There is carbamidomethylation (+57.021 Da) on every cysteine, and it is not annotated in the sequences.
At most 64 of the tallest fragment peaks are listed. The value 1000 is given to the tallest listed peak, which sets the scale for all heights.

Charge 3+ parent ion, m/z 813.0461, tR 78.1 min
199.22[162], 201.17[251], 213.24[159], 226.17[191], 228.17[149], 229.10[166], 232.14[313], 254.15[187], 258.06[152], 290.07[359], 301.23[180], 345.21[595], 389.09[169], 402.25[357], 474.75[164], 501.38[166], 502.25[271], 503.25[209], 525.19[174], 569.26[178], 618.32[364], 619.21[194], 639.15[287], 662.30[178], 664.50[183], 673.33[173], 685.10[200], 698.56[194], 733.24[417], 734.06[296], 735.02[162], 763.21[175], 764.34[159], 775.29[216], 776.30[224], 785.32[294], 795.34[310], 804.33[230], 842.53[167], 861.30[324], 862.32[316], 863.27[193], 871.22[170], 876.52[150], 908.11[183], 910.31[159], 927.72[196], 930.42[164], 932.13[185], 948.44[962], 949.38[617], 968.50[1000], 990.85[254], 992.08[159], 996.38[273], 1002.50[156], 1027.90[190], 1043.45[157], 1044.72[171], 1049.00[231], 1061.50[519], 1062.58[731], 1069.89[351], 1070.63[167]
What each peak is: 345.21 (y3) | 402.25 (y4) | 618.32 (y6) | 733.24 (y7) | 861.30 (y8) | 948.44 (y9) | 474.75 (y9(2+)) | 1061.50 (y10) | 968.50 (y18(2+)) | 229.10 (b2) | 502.25 (b4) | 662.30 (b5) | 775.29 (b6) | 910.31 (b16(2+)) | 930.42 (y9-18) | 1043.45 (y10-18) | 619.21 (y6+i) | 949.38 (y9+i)
Peptide: LDLCCLSGTQEVLSQDSEGPTK [0.99]
Modifications: only the fixed ones; Calculated monoisotopic mass: 2436.1149 Da; Precursor error: +0.7 ppm; Matched intensity: 40%; From protein: Denticleless protein homolog (Dtl, Q3TLR7); Residues: 585-606; Taxon: Mus musculus

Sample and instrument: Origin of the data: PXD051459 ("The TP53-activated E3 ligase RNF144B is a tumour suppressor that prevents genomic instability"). The specimen is from Mus musculus. The study asks which proteins the TP53 target E3 ubiquitin ligase RNF144B controls during suppression of transformation. Oncogene-expressing (E1A and HRas G12V) mouse embryonic fibroblasts carrying a control shRNA against Renilla luciferase or an shRNA against Rnf144b were compared by label-free steady-state proteomics in three biological replicates each. Sample details: material: oncogene-expressing (E1A, HRas G12V) mouse embryonic fibroblasts; genotype: Rnf144b knockdown (shRNA); medium: DMEM with 10% FBS. Proteins were cut into peptides with trypsin. Acquisition: HCD on Orbitrap Eclipse. Expect fragment mass errors of up to 0.5 m/z.